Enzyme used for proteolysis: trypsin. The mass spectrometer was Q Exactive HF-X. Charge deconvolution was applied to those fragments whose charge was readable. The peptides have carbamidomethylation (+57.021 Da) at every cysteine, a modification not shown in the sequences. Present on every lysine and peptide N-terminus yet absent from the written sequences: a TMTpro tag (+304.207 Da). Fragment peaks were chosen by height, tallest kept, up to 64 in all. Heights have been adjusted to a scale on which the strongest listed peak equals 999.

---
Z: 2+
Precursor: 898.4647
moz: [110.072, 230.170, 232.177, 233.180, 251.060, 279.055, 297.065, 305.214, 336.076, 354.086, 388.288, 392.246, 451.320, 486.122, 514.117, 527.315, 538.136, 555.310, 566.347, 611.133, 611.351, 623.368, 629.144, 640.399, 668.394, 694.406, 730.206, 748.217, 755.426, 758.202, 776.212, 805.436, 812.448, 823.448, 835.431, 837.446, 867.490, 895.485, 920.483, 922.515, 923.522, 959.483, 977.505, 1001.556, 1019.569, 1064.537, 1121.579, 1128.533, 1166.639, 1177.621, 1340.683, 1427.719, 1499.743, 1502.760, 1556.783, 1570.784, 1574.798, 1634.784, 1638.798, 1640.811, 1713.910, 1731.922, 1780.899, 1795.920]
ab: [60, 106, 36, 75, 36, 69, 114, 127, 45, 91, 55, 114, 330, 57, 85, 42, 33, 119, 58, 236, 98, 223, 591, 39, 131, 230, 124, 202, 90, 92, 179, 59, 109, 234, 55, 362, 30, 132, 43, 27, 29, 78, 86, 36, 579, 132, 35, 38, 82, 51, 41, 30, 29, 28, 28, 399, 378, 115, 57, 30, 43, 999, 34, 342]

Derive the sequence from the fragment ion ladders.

Precursor record: m/z 898.4647 | charge 2+ | neutral mass 1794.915 Da.

y series (read from the C-terminus; start 19.018, water plus a proton):
y1 451.320: +432.302 = K(+304.21)
y2 611.351: +160.031 = C(+57.02)
y4 837.446: +226.095 = a gap that may be E + P (this step gives no order)
y? 1128.533: +291.087 = a gap that may be C(+57.02) + M (this step gives no order)
Last y ion to MH+: 667.39 = a gap, left open

b series, N-terminal end first, starting from the mass of a proton (1.007):
b1 392.246: +391.239 = S with the terminal +304.21
b2 555.310: +163.064 = Y
b3 668.394: +113.084 = L/I
b4 755.426: +87.032 = S
b5 812.448: +57.022 = G
b6 959.483: +147.035 = M(+15.99)

Sequence with mass gaps: SYLSGM(+15.99)[gap 226.095]CK. Leu and Ile weigh the same, so both are written L.

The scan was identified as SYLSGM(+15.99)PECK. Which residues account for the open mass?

- PE: calculated 226.095, observed 226.095
Its calculated mass is 1794.914 Da, and the precursor gives 1794.915.

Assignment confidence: almost certain
Matched peaks: 837.446: y4; 1795.920: precursor; 451.320: y1; 1064.537: y7-CH4SO; 895.485: b6-CH4SO; 668.394: b3; 305.214: whole tag; 555.310: b2; 392.246: b1; 812.448: b5; 611.351: y2; 755.426: b4; 977.505: y6-CH4SO; 959.483: b6; 1177.621: y8-CH4SO; 920.483: y5-CH4SO; 527.315: a2; 1340.683: y9-CH4SO; 640.399: a3; 1128.533: y7; 1121.579: b8-CH4SO